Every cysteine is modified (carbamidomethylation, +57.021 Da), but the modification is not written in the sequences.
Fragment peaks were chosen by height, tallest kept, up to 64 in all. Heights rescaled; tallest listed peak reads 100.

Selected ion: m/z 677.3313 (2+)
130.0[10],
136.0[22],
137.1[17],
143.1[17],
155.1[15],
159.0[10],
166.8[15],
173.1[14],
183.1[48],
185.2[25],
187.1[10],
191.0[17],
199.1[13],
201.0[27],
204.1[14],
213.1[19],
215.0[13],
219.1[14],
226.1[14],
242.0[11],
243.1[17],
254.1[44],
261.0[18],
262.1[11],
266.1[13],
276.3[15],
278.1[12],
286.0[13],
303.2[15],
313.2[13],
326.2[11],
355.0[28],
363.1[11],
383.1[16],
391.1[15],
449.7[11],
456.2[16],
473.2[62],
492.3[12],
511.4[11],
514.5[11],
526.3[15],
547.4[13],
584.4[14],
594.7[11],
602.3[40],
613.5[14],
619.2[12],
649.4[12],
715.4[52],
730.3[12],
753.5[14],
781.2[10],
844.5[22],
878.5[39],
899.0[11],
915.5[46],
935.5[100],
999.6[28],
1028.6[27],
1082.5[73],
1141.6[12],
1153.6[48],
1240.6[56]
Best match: ISAFGYLECSAK(+8)
Posterior probability: 99%
PTMs: a heavy SILAC label on K12
Elemental formula: C54[13C]6H92N12[15N]2O19S
Calculated monoisotopic mass: 1352.6526 Da
Mass error: -3.4 ppm
Bonds covered: 11 of 11
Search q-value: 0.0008
Species: Homo sapiens
Order taken from the database: none
Annotation: 136.0 [Imm-Y], 155.1 [y1], 173.1 [a2], 183.1 [b2-H2O], 201.0 [b2], 226.1 [y2], 254.1 [b3-H2O], 313.2 [y3], 456.2 [y4-NH3], 473.2 [y4], 602.3 [y5], 715.4 [y6], 878.5 [y7], 935.5 [y8], 1082.5 [y9], 1153.6 [y10], 1240.6 [y11]

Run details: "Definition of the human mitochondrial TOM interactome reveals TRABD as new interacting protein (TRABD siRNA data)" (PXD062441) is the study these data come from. Material from Homo sapiens was analysed. The study maps the human mitochondrial TOM complex interactome and identifies TRABD as a new interactor. In this dataset, HEK293 cells were treated with TRABD siRNA or non-targeting siRNA, SILAC labelled, and lysates were mixed to measure the effect of TRABD knockdown on the cellular proteome, in four biological replicates with a label switch. Sample details: strain: HEK293 Flp-In T-REx; material: whole cell lysate; medium: SILAC DMEM high glucose with 10% dialyzed FBS; time: 72 h after siRNA transfection; silac mix: TRABD siRNA versus non-targeting siRNA. Proteins were proteolysed with trypsin. Precursors were fragmented using HCD; instrument: Orbitrap Ascend. Fragment m/z values are accurate only to about 0.5.